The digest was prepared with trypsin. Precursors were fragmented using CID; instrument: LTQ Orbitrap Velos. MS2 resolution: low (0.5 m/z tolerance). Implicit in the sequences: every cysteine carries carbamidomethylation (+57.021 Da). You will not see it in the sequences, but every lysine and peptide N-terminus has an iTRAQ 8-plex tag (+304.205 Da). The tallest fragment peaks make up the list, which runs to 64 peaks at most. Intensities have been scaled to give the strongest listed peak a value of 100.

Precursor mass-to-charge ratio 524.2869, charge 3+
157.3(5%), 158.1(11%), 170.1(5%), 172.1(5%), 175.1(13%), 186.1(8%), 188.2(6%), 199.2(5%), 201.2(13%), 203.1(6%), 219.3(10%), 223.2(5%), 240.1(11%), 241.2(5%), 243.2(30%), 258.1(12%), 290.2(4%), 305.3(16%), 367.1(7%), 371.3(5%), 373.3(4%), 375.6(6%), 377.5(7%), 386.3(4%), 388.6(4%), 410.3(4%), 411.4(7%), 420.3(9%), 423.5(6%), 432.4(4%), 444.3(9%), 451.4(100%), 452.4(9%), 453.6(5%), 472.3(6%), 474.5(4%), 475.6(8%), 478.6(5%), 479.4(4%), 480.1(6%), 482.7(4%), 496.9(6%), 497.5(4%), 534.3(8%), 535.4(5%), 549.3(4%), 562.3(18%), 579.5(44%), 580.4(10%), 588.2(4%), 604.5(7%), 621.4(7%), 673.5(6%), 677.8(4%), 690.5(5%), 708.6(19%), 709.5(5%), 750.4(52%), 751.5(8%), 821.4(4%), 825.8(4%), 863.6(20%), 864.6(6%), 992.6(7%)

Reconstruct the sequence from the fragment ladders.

The neutral mass calculated from the precursor m/z 524.2869 and charge 3+ is 1569.839 Da.

Starting from water plus a proton (19.018), the y series reads from the C-terminus:
y1 451.4: +432.4 = K(+304.21)
y2 579.5: +128.1 = Q
y3 708.6: +129.1 = E
From the final y ion to the whole peptide (MH+): 862.2 = residues not identified by this step

b series, N-terminal end first, starting from the mass of a proton (1.007):
b1 420.3: +419.3 = D with the terminal +304.21
b2 534.3: +114.0 = N
b3 621.4: +87.1 = S
b4 750.4: +129.0 = E
b5 863.6: +113.2 = L/I
b6 992.6: +129.0 = E
Whole peptide (MH+, less water) minus the last b ion: 560.2 = a gap consistent with K(+304.21) + Q

Match = DNSELEQK, mass (calc.) = 1569.846 Da. The mass differences alone cannot distinguish L from I.

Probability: 99%
Interpreted peaks: [(451.4, "y1"), (579.5, "y2"), (708.6, "y3"), (411.4, "y4^2"), (475.6, "y5^2"), (420.3, "b1"), (534.3, "b2"), (621.4, "b3"), (750.4, "b4"), (863.6, "b5"), (432.4, "b5^2"), (992.6, "b6"), (496.9, "b6^2"), (562.3, "y2-NH3"), (690.5, "y3-H2O"), (452.4, "y1 13C"), (580.4, "y2 13C"), (709.5, "y3 13C"), (751.5, "b4 13C"), (864.6, "b5 13C")]